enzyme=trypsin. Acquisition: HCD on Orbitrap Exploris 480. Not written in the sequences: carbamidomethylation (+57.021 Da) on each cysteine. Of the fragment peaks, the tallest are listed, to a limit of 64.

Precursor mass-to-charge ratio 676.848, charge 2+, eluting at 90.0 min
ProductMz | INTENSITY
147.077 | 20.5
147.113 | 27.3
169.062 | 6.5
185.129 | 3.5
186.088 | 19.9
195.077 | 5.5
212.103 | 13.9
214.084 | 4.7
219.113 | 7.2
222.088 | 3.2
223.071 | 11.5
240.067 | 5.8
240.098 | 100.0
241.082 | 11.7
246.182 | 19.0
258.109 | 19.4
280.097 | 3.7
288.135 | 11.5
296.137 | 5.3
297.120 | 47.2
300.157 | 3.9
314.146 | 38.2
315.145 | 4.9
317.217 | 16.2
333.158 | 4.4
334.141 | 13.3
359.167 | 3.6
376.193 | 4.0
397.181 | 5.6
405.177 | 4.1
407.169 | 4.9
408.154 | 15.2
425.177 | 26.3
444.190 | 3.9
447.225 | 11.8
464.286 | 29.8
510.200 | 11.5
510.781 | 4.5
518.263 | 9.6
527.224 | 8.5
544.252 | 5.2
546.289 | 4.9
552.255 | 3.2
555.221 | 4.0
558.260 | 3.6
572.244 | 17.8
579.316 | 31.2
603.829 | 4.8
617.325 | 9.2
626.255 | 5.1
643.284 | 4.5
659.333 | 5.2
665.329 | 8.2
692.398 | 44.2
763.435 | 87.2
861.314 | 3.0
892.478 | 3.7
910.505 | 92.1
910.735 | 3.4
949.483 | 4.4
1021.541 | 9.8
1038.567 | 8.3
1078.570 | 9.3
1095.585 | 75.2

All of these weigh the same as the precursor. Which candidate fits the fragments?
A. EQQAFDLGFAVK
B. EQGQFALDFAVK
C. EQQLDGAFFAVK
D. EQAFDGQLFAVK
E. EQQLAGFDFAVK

B. b and y ions with a match: 6 for A, 11 for B, 6 for C, 6 for D and 7 for E.

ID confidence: 99%
Annotation: 240.10 = b2-18 | 910.51 = y8 | 763.44 = y7 | 1095.59 = y10 | 297.12 = b3-18 | 692.40 = y6 | 314.15 = internal-QGQ | 579.32 = y5 | 464.29 = y4 | 147.11 = y1 | 425.18 = b4-18 | 186.09 = internal-QG | 258.11 = b2 | 246.18 = y2 | 572.24 = b5-18 | 317.22 = y3 | 334.14 = internal-DFA | 447.23 = internal-FALD | 241.08 = b2-17 | 1021.54 = y9-17 | 1038.57 = y9 | 219.11 = internal-FA | 510.78 = y9-18^2+ | 643.28 = b6-18 | 333.16 = internal-GQF | 300.16 = internal-ALD | 185.13 = internal-AL